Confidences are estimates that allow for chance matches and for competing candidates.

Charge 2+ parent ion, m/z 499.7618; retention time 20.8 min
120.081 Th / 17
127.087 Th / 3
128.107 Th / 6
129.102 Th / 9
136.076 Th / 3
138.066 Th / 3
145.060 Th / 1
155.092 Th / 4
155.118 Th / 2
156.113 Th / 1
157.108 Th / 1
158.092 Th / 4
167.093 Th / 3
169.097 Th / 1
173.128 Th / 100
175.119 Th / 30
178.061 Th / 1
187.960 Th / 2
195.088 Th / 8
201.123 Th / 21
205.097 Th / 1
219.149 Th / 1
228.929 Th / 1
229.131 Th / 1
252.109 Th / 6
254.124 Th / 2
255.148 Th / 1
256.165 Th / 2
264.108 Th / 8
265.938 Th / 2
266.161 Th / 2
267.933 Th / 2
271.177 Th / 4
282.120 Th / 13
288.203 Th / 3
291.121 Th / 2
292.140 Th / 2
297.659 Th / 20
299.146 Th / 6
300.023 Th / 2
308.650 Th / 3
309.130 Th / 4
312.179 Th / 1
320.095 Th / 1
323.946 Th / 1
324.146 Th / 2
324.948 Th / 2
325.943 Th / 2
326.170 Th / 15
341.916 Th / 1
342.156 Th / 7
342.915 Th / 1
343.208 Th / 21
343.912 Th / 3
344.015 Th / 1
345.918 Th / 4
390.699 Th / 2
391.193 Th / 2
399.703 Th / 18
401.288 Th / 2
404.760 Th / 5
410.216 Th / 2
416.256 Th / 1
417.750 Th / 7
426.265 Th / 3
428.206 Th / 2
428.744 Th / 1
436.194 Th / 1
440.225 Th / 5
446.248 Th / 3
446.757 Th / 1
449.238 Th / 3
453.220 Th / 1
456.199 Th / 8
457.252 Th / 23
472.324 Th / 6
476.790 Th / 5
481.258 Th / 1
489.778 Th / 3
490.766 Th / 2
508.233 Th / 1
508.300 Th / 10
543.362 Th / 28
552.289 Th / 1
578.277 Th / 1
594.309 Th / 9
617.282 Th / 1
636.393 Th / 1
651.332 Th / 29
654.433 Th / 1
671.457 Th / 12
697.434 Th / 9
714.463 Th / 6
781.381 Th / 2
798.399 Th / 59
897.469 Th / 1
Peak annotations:
mz,ion
175.119,y1
343.208,y3
457.252,y4
229.131,y4(2+)
594.309,y5
297.659,y5(2+)
651.332,y6
326.170,y6(2+)
798.399,y7
399.703,y7(2+)
897.469,y8
449.238,y8(2+)
201.123,b2
157.108,y1-H2O
158.092,y1-NH3
440.225,y4-NH3
781.381,y7-NH3
391.193,y7-NH3(2+)
173.128,a2
167.093,internal GH-CO
169.097,internal PA
195.088,internal GH
205.097,internal FG
252.109,internal HN
309.130,internal GHN
342.156,internal FGH
456.199,internal FGHN
120.081,immonium F
Likeliest peptide: TVFGHNPAR
Match probability: 99%
Molecular formula: C44H67N15O12
Monoisotopic mass: 997.5094 Da
Explained intensity: 65%
Bond coverage: 7 of 8
Source protein: Glutamine synthetase (glnA, A0A918PZ59)
Protein positions: 225-233
Protein's organism: Echinicola pacifica

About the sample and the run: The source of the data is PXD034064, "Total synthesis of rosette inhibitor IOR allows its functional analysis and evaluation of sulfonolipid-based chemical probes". Protein digestion was performed with trypsin.